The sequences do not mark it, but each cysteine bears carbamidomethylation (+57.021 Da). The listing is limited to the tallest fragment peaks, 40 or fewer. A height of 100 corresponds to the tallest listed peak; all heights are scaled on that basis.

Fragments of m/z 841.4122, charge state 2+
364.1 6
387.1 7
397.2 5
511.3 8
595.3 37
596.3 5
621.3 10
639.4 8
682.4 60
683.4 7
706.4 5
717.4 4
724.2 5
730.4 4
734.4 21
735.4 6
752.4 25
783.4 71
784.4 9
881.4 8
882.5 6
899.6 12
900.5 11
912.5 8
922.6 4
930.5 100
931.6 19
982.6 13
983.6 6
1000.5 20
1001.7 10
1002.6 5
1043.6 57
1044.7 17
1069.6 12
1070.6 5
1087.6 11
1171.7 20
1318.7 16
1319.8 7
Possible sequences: {"SFEFQLFTSPTSYK": "confident, 99%"}
Molecular formula: C80H112N16O24
Calculated mass: 1680.8035 Da
Precursor mass error: +3.7 ppm
Intensity explained: 90%
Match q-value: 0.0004
Protein match: Large ribosomal subunit protein uL11 (rplK, Q600J6)
Organism: Mesomycoplasma hyopneumoniae
Measured neutral mass: 1680.810 Da
Residues whose order the peaks leave open: S1-E3, P10-T11, S12-K14
Assignments:
364.1 6 b3+
387.1 7 ?
397.2 5 y3+
511.3 8 b4+
595.3 37 y5+
596.3 5 y5+ 13C
621.3 10 b5-H2O+
639.4 8 b5+
682.4 60 y6+
683.4 7 y6+ 13C
706.4 5 ?
717.4 4 ?
724.2 5 ?
730.4 4 ?
734.4 21 b6-H2O+
735.4 6 ?
752.4 25 b6+
783.4 71 y7+
784.4 9 y7+ 13C
881.4 8 b7-H2O+
882.5 6 ?
899.6 12 b7+
900.5 11 ?
912.5 8 y8-H2O+
922.6 4 ?
930.5 100 y8+
931.6 19 y8+ 13C
982.6 13 b8-H2O+
983.6 6 ?
1000.5 20 b8+
1001.7 10 b8+ 13C
1002.6 5 ?
1043.6 57 y9+
1044.7 17 y9+ 13C
1069.6 12 b9-H2O+
1070.6 5 ?
1087.6 11 b9+
1171.7 20 y10+
1318.7 16 y11+
1319.8 7 y11+ 13C

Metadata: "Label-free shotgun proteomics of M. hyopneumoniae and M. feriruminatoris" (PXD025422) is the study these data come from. Species in the dataset: Mesomycoplasma hyopneumoniae 232 and Mycoplasma feriruminatoris. Conditions of this sample: strain: 232; material: cells; medium: Hayflick medium without glucose with 0.5% sodium pyruvate; time: 48 h growth. The proteins had been digested by trypsin. Spectra from LTQ Orbitrap Velos, fragmentation method CID. Low-resolution MS/MS; allow 0.5 m/z on fragment masses.